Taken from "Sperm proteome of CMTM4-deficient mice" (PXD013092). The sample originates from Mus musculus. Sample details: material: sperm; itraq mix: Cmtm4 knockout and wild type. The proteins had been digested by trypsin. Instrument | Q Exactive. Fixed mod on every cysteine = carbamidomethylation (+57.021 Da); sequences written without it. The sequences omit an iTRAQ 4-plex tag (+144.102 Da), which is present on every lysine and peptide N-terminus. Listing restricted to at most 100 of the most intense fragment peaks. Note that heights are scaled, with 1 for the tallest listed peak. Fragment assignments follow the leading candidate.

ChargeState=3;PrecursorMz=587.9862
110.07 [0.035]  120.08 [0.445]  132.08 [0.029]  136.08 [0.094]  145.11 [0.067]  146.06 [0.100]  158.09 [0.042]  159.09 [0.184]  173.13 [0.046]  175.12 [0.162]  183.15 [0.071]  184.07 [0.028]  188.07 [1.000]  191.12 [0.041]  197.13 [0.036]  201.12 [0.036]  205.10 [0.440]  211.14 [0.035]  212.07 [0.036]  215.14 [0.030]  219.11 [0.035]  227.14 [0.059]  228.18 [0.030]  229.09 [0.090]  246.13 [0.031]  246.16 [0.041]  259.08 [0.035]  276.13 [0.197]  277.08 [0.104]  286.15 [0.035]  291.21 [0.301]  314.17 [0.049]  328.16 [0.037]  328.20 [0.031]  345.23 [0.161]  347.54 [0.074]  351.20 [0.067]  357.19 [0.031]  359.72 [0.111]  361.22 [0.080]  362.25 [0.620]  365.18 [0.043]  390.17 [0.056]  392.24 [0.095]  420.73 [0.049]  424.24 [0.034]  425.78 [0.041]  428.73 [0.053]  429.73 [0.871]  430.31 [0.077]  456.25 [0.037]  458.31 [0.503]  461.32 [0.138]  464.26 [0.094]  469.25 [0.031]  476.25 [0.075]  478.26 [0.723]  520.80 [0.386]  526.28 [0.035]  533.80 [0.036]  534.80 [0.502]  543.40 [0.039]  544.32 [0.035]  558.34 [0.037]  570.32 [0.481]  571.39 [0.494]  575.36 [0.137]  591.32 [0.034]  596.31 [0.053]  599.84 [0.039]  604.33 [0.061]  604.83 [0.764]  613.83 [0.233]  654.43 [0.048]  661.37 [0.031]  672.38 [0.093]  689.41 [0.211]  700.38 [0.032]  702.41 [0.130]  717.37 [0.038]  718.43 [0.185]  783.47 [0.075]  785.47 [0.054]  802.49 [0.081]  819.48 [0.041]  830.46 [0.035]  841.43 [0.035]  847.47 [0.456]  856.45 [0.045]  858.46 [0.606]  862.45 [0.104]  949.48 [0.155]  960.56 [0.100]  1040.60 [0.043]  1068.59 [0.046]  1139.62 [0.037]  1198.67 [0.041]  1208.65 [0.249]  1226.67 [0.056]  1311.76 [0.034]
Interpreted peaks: 205.10: y1, 276.13: y2, 858.46: b7, 429.73: b7^2, 478.26: b8^2, 1068.59: b9, 534.80: b9^2, 1139.62: b10, 570.32: b10^2, 1226.67: b11, 613.83: b11^2, 841.43: b7-17, 420.73: b7-18^2, 469.25: b8-18^2, 526.28: b9-17^2, 1208.65: b11-18, 604.83: b11-18^2, 661.37: b12-18^2, 830.46: a7, 1040.60: a9, 1198.67: a11, 173.13: int SI-28, 183.15: int PI-28, 191.12: int FA-28, 201.12: int SI, 211.14: int PI, 219.11: int FA, 120.08: imm. F, 159.09: imm. W, 145.11: cleaved tag
Match: GRPTSTNPIASIFAW
Estimated probability: 99%
PTMs: only the fixed ones | Chemical formula: C78[13C]3H124N21[15N]O22 | Theoretical neutral mass: 1760.9332 Da | Error: +2.1 ppm | Matched intensity: 45% | Source protein: Isocitrate dehydrogenase [NADP], mitochondrial (Idh2, P54071) | Species: Mus musculus